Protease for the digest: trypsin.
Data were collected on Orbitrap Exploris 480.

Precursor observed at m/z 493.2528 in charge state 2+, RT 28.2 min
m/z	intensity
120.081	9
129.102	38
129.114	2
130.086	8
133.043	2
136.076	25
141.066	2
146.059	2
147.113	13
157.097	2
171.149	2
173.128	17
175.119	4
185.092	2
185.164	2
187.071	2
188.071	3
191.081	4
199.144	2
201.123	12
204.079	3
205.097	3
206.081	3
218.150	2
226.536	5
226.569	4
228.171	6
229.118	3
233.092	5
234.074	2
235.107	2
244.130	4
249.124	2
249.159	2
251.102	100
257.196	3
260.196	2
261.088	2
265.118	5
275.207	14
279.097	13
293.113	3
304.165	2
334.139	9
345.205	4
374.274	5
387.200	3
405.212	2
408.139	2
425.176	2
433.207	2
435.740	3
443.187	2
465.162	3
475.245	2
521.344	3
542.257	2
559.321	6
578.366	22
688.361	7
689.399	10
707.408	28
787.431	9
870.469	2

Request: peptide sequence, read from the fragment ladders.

From precursor m/z 493.2528 and charge 2+, the neutral mass comes to 984.491 Da.

We read the y series from the C-terminus, starting from water plus a proton (19.018):
y1 147.113: +128.095 = K
y2 275.207: +128.094 = K
y3 374.274: +99.067 = V
y4 521.344: +147.070 = F
y5 578.366: +57.022 = G
y6 707.408: +129.042 = E
y7 870.469: +163.061 = Y
Last y ion to whole peptide (MH+): 115.03 = a mass that would fit D

b ladder, starting at 1.007 for a proton, read from the N-terminus:
b2 279.097: +278.090 = perhaps D + Y, or F + M, or M + M(+15.99) (order unknown)
b3 408.139: +129.042 = E
b4 465.162: +57.023 = G

These steps get as far as (115.03 Da)YEGFVKK, leaving the gaps open.

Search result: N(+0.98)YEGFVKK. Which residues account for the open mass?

N(+0.98) weighs 115.027, for the gap of 115.03.
Total: 984.492 Da calculated, 984.491 Da from the precursor.

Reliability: 0.99
Matched peaks: 251.102 = a2 | 129.102 = y1-H2O | 707.408 = y6 | 136.076 = imm. Y | 578.366 = y5 | 275.207 = y2 | 279.097 = b2 | 147.113 = y1 | 689.399 = y6-H2O | 334.139 = internal-EGF | 120.081 = imm. F | 130.086 = y1-NH3 | 228.171 = internal-VK | 374.274 = y3 | 265.118 = internal-YE-CO | 345.205 = y6-H2O^2+ | 257.196 = y2-H2O | 435.740 = y7^2+ | 521.344 = y4 | 293.113 = internal-YE | 205.097 = internal-GF | 465.162 = b4 | 187.071 = internal-EG | 408.139 = b3 | 261.088 = b2-H2O | 304.165 = internal-GFV | 433.207 = internal-EGFV | 870.469 = y7